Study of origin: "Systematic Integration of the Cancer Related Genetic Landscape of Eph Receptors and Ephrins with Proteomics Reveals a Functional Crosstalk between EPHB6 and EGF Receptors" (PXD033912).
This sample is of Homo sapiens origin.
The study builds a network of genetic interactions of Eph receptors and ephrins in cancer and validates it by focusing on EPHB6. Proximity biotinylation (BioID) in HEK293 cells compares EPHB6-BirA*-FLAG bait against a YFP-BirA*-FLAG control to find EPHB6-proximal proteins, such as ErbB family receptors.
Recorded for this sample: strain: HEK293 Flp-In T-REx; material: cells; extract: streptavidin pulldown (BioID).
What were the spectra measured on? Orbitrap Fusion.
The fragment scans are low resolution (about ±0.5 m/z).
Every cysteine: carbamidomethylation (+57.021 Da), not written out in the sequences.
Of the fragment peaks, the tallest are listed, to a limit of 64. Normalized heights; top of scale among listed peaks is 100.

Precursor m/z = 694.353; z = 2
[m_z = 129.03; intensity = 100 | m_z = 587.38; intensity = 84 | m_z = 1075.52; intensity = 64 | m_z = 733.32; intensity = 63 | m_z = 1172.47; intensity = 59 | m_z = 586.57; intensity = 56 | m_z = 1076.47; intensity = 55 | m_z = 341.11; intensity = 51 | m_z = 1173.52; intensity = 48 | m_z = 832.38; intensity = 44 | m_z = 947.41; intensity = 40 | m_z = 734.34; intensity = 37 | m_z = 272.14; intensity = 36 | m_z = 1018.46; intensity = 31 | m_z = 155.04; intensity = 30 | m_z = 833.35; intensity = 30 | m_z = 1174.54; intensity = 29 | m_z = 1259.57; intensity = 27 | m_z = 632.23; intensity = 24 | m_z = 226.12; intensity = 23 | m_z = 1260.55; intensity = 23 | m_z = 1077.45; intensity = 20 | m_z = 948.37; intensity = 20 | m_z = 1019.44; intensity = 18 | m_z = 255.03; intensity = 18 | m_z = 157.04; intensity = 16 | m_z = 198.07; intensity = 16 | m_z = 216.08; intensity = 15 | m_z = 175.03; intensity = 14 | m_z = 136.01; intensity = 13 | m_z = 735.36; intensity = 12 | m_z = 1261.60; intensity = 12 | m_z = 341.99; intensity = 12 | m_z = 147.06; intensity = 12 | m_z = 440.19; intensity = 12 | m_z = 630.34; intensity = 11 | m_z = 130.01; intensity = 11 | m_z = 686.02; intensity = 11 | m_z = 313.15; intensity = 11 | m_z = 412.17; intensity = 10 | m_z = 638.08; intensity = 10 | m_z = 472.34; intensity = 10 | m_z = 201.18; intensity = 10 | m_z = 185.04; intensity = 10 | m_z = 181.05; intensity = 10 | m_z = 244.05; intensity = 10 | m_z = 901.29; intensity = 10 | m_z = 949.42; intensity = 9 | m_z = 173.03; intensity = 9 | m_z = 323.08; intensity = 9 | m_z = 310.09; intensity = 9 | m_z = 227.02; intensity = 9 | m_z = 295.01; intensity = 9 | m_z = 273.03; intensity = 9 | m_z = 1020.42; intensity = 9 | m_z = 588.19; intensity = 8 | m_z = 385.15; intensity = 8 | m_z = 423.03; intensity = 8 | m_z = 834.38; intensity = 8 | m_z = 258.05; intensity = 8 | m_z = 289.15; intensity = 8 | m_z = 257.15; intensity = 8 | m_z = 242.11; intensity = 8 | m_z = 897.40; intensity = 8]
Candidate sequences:
#1 KSPGADVTCSLPR (prob. 0.99)
Modified residues: only the fixed ones
Chemical formula: C57H98N18O20S
Theoretical neutral mass: 1386.6925 Da
Order not shown by the fragments: none
Annotation: [(175.03, "y1"), (272.14, "y2"), (385.15, "y3"), (472.34, "y4"), (632.23, "y5"), (733.32, "y6"), (832.38, "y7"), (947.41, "y8"), (1018.46, "y9"), (1075.52, "y10"), (1172.47, "y11"), (586.57, "y11^2+"), (1259.57, "y12"), (630.34, "y12^2+"), (216.08, "b2"), (313.15, "b3"), (157.04, "y1-H2O"), (255.03, "y2-NH3"), (198.07, "b2-H2O"), (734.34, "y6 iso1"), (833.35, "y7 iso1"), (948.37, "y8 iso1"), (1019.44, "y9 iso1"), (1173.52, "y11 iso1"), (1260.55, "y12 iso1")]